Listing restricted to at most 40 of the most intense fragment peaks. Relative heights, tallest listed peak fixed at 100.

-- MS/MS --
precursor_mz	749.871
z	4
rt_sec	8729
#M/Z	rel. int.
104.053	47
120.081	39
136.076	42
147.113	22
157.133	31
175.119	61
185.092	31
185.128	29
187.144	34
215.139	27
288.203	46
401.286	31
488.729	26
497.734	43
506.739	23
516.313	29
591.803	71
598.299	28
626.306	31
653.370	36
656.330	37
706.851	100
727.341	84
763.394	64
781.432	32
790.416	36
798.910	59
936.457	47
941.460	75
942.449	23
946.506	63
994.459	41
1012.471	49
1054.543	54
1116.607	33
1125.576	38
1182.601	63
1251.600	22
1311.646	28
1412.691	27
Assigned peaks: imm M (104.053) | imm Y (136.076) | int. AL-CO (157.133) | y1 (175.119) | b2 (185.092) | int. AL (185.128) | int. TI-CO (187.144) | int. TI (215.139) | y2 (288.203) | y3 (401.286) | b9-H2O^2 (497.734) | b9^2 (506.739) | y4 (516.313) | b5 (598.299) | b12-H2O^2 (626.306) | y5 (653.370) | y11^2 (656.330) | y12^2 (706.851) | b6 (727.341) | y13^2 (763.394) | y6 (781.432) | y14^2 (798.910) | b18^2 (936.457) | y7 (941.460) | b9-H2O (994.459) | b9 (1012.471) | y8 (1054.543) | b12-H2O (1251.600) | y11 (1311.646) | y12 (1412.691)
Leading candidate: PSIYHEPSTIGSMALTEGALC[Carbamidomethyl]QHDLIR
Chance of being right: 99%
Mods: carbamidomethylation on C21 | Molecular formula: C129H206N36O42S2 | Cleavages seen: 17 of 26 | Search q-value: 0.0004 | Protein: Hyccin 2 (HYCC2, Q8IXS8) | Residues: 133-159 | Species: Homo sapiens | Stretches of unproven order: P1-S2, I3-H5, P7-T9, I10-M13, E17-G18

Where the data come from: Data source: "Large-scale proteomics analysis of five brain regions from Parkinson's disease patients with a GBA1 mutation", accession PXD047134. Taxonomy: Homo sapiens. Recorded for this sample: material: brain tissue; clinical group: idiopathic Parkinson's disease. The digesting enzyme was trypsin. Spectra were recorded on Q Exactive HF using HCD fragmentation.